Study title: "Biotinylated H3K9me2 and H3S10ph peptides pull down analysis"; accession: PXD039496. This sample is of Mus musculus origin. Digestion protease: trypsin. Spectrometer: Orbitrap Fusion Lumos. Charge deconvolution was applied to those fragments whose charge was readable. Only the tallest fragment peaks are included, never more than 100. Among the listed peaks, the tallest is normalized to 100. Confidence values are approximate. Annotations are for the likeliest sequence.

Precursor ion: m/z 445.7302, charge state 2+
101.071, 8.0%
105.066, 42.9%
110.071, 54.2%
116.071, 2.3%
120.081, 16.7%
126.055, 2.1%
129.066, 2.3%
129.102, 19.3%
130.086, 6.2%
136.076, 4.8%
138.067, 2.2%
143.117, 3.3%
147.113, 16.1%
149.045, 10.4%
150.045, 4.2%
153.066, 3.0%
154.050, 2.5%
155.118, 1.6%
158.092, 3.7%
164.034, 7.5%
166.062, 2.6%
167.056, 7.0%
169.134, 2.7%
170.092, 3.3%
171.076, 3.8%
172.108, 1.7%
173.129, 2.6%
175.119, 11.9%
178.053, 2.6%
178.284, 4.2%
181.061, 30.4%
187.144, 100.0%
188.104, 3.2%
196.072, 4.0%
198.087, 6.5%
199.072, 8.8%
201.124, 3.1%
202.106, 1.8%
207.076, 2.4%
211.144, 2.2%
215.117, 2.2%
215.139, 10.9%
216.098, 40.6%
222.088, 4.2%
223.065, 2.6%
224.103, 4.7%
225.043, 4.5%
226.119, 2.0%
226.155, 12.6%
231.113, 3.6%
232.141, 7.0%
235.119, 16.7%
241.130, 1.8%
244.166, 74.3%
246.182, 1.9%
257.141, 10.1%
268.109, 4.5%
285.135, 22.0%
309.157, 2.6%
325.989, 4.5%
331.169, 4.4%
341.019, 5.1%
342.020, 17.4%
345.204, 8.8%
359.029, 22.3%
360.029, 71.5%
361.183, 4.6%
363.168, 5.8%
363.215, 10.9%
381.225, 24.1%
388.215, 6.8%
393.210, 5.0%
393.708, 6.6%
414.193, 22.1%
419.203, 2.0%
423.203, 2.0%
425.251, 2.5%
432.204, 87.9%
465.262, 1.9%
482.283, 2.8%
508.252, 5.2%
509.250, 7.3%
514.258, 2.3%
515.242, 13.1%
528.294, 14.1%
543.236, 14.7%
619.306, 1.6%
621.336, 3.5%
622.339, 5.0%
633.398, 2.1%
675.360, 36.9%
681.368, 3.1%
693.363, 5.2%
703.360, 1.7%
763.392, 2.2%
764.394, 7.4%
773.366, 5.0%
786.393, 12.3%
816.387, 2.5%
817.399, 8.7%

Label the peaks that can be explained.
101.071 is Imm-Q, 110.071 is Imm-H, 120.081 is Imm-F, 129.102 is y1-H2O, 130.086 is y1-NH3, 147.113 is y1, 188.104 is a2, 198.087 is b2-H2O, 199.072 is b2-NH3, 216.098 is b2, 226.155 is y2-H2O, 244.166 is y2, 363.168 is b3, 363.215 is y3-H2O, 381.225 is y3, 423.203 is internal-QFF, 432.204 is internal-FFH, 528.294 is y4, 675.360 is y5, 786.393 is y6-NH3

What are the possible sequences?
SQFFHPK, 0.99